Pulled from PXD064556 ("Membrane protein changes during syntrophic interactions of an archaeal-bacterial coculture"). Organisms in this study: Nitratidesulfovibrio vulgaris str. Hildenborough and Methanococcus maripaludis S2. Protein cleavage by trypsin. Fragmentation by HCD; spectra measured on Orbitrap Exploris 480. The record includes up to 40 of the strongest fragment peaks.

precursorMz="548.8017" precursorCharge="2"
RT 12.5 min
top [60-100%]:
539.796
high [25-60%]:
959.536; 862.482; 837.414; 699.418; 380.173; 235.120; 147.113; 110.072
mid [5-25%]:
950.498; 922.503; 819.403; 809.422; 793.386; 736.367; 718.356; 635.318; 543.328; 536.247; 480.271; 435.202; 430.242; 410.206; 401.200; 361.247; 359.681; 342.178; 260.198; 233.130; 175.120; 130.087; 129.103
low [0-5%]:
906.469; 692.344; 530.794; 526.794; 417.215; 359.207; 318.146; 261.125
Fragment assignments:
y1 147.113
y2 260.198
y3 361.247
b3 435.202
b4 536.247
b5 635.318
b6 736.367
b7 837.414
b8 950.498
y1-H2O 129.103
y1-NH3 130.087
b6-H2O 718.356
b6-H2O(2+) 359.681
b7-H2O 819.403
b7-H2O(2+) 410.206
a7 809.422
a8 922.503
precursor-H2O(2+) 539.796
Best match: RYDTVTTLK
Conf.: 0.90
Also possible: none close
Formula: C48H81N13O16
Calculated mass: 1095.5924 Da
Bonds covered: 6 of 8
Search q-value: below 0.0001
Species: Nitratidesulfovibrio vulgaris
Neutral mass: 1095.589 Da
Order not shown by the fragments: R1-D3